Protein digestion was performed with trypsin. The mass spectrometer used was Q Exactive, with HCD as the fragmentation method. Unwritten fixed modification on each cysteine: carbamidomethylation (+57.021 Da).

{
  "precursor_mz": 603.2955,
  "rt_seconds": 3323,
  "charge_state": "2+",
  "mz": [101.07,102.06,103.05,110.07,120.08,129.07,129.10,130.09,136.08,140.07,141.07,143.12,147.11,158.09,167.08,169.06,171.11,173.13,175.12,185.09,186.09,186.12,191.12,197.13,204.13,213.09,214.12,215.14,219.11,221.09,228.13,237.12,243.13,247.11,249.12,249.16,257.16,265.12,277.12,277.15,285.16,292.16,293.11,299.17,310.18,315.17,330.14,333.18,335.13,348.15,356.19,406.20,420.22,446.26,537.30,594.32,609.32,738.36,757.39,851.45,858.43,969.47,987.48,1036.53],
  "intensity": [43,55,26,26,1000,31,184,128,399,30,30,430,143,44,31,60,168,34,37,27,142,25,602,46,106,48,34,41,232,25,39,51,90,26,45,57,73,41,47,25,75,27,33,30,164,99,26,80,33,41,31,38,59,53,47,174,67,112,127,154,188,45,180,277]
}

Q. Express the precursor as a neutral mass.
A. (m/z − 1.00728) × 2 = 1204.576 Da.

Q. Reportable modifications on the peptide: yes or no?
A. No, none.

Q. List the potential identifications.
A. {"AFETYGGGIYK": "99%"}

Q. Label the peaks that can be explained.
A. 102.06 E immonium, 120.08 F immonium, 129.10 y1-H2O+, 130.09 y1-NH3+, 136.08 Y immonium, 143.12 internal GI-CO, 147.11 y1+, 171.11 internal GI, 191.12 a2+, 219.11 b2+, 221.09 internal YG, 228.13 internal GGI, 237.12 internal TY-CO, 247.11 internal TY-H2O, 249.12 internal FE-CO, 249.16 internal IY-CO, 265.12 internal TY, 277.12 internal FE, 277.15 internal IY, 285.16 internal GGGI, 292.16 y2-H2O+, 310.18 y2+, 330.14 b3-H2O+, 335.13 internal YGGG, 348.15 b3+, 537.30 y5+, 594.32 y6+, 757.39 y7+, 858.43 y8+, 969.47 y9-H2O+, 987.48 y9+

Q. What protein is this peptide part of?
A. cathepsin X (CPZ-1, Q6E7B0), residues 229 to 239; it is shared, with other genes numbering 2.